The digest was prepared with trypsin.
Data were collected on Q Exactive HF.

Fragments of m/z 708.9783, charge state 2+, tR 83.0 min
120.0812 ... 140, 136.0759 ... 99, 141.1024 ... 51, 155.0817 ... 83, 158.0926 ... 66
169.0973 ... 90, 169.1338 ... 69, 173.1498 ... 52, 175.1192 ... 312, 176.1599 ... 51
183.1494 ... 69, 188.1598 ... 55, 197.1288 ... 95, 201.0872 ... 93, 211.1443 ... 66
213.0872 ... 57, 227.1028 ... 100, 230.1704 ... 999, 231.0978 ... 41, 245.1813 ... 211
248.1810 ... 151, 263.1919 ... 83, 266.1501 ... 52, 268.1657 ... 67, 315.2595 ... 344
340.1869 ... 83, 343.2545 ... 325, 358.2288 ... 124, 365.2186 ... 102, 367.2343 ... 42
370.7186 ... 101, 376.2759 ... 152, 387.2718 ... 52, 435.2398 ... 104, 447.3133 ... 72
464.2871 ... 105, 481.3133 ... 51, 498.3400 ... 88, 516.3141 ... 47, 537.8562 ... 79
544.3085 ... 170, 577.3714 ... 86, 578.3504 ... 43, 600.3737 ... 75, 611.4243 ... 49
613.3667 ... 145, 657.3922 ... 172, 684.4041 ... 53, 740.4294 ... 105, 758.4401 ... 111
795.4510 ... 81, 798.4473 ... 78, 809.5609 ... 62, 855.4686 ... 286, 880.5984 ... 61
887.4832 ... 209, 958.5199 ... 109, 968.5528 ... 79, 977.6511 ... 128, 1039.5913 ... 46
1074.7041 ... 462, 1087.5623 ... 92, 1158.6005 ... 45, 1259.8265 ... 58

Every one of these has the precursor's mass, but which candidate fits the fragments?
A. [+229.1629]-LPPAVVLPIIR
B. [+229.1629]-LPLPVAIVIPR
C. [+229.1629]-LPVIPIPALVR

A

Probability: 99%
Explained peaks: 230.1704 (tag ion), 1074.7041 (y10), 315.2595 (a1), 343.2545 (b1), 175.1192 (y1), 977.6511 (y9), 464.2871 (int(PPAVV)), 365.2186 (int(PPAV)), 498.3400 (y4), 577.3714 (int(PPAVVL)), 537.8562 (y10++), 268.1657 (int(PAV)), 158.0926 (y1-NH3), 809.5609 (y7), 880.5984 (y8), 266.1501 (int(PPA)), 481.3133 (y4-NH3), 611.4243 (y5), 367.2343 (int(PAVV))
Looks chimeric with: [+229.1629]-QWLTEAEALGNAPELVR, charge 3, m/z 709.39; its peaks: 387.2718 (y3), 516.3141 (y4), 544.3085 (b2), 613.3667 (y5), 657.3922 (b3), 684.4041 (y6), 758.4401 (b4), 798.4473 (y7), 855.4686 (y8), 887.4832 (b5), 958.5199 (b6), 968.5528 (y9), 1039.5913 (y10), 1087.5623 (b7), 1158.6005 (b8)